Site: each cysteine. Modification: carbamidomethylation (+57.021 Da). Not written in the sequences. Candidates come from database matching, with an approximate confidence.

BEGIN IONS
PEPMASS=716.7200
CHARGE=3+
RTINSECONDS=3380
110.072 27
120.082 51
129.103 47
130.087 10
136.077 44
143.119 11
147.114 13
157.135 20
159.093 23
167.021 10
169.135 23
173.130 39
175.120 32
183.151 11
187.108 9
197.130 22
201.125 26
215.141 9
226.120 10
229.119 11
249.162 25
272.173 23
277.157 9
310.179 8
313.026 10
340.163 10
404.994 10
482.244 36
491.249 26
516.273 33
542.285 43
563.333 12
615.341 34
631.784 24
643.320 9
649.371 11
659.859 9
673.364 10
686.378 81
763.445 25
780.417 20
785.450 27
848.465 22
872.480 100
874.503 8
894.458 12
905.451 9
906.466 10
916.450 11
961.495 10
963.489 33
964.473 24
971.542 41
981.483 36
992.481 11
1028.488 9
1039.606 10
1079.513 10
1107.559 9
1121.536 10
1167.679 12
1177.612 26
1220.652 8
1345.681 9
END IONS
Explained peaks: 175.120 [y1]; 516.273 [y4]; 615.341 [y5]; 686.378 [y6]; 785.450 [y7]; 872.480 [y8]; 971.542 [y9]; 1167.679 [y11]; 848.465 [y16(2+)]; 649.371 [b6]; 780.417 [b7]; 894.458 [b8]; 981.483 [b9]; 1177.612 [b11]; 183.151 [a2]; 169.135 [internal PV-CO]; 187.108 [internal VS]; 197.130 [internal PV]; 226.120 [internal PQ]; 340.163 [internal PQN]; 110.072 [H immonium]; 120.082 [F immonium]
Suggested sequence: LPQNPVMNSPVVSVAVFHGR - confident
PTMs: none
Elemental formula: C96H154N28O26S
Theoretical neutral mass: 2147.1310 Da
Explained intensity: 47%
Protein: Cadherin EGF LAG seven-pass G-type receptor 3 (CELSR3, Q9NYQ7)
Residues: 2433-2452
Taxon: Homo sapiens
Residues whose order the peaks leave open: L1-N4, P5-V6, P10-V11, F17-G19

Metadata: Sampled organism(s): Homo sapiens. Peptides were generated by digestion with trypsin. Fragmentation mode: HCD.